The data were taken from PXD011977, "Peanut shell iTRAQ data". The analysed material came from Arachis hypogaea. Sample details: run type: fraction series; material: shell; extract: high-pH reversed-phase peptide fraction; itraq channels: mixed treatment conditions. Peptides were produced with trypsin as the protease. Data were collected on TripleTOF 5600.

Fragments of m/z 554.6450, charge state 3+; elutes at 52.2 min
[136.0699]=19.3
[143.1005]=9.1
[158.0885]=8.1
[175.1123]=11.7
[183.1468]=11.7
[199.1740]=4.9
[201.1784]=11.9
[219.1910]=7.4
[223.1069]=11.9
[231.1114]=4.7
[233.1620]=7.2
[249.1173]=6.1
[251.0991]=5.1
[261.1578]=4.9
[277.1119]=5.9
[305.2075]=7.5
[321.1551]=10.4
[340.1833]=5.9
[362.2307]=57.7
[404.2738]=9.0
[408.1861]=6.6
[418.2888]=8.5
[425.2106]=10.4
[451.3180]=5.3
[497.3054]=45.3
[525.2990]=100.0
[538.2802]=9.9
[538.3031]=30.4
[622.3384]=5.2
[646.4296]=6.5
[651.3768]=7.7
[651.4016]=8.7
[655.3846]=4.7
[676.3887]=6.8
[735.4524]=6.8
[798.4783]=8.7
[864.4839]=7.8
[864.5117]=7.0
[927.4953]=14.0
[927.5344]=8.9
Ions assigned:
233.16: internal FL-CO
261.16: internal FL
321.16: y(2)-NH3
340.18: internal PIE
362.23: b(1)
408.19: y(3)-NH3
425.21: y(3)
497.31: a(2)
525.30: b(2)
538.30: y(4)
622.34: b(3)
651.38: y(5)
864.48: b(5)
927.50: y(7)
Plausible peptides: {"[iTRAQ8plex]-GYPIEFLISYR": 0.99}
Mods: an iTRAQ 8-plex tag on the N-terminus | Theoretical neutral mass: 1660.9131 Da | Mass error: +0.0 ppm | Cleavages seen: 8 of 10 | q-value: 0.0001 | Taxon: Arachis hypogaea | Precursor neutral mass: 1660.913 Da | Residues the ladder does not order: S9-R11